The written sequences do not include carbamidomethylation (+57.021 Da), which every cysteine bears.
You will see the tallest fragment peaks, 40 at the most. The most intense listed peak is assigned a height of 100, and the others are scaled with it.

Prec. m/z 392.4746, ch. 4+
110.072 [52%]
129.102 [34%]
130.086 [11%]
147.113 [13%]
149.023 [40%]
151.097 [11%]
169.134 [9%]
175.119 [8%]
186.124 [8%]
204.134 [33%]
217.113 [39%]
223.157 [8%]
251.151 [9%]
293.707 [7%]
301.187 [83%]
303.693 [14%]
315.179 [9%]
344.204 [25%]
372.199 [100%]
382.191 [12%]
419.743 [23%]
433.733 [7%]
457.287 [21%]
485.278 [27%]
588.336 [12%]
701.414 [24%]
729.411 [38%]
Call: RASGILMHISSLPGK
P(correct): 0.99
PTMs: none
Chemical formula: C68H119N21O19S
Monoisotopic mass: 1565.8712 Da
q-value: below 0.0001
Source protein: 4-alpha-glucanotransferase (malQ, A0AAX1K2T7)
Species: Streptococcus mutans
Neutral mass: 1565.869 Da
Matched peaks: 147.11 (y1), 204.13 (y2), 301.19 (y3), 151.10 (y3^2), 251.15 (y5^2), 588.34 (y6), 701.41 (y7), 419.74 (y8^2), 315.18 (b3), 372.20 (b4), 485.28 (b5), 729.41 (b7), 433.73 (b8^2), 129.10 (y1-H2O), 130.09 (y1-NH3), 186.12 (y2-H2O), 344.20 (a4), 457.29 (a5), 382.19 (internal-LMH), 110.07 (imm(H))

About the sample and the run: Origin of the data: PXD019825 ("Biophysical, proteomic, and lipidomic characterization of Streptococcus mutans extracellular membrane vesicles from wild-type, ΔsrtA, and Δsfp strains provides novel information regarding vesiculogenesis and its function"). Sampled organism(s): Streptococcus mutans serotype C. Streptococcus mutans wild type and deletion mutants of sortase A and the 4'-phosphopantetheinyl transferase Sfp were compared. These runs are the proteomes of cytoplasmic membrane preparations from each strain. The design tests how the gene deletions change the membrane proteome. Bligh and Dyer protein extraction, trypsin/Lys-C digestion, nanoLC on C18 with a 260 min gradient, Q Exactive HF Orbitrap, label-free, data-dependent acquisition. Experimental condition: material: cytoplasmic membrane; medium: Terleckyj defined medium; genotype: srtA deletion. The digest was prepared with trypsin. The mass spectrometer used for acquisition was Q Exactive HF.